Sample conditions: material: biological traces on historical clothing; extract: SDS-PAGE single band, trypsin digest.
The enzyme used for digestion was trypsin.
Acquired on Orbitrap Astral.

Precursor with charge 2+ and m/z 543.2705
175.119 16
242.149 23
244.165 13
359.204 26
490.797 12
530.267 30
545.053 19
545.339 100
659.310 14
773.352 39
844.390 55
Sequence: AGIANEGNPSR (confidence 99%)
Mass error: +0.3 ppm; Intensity explained: 58%; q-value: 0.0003; Order not fixed by the main ion series: A1-I3, G7-N8, P9-S10
Peak identities: {"y1": 175.119, "y3": 359.204, "y5": 530.267, "y6": 659.310, "y7": 773.352, "y8": 844.390, "b3": 242.149}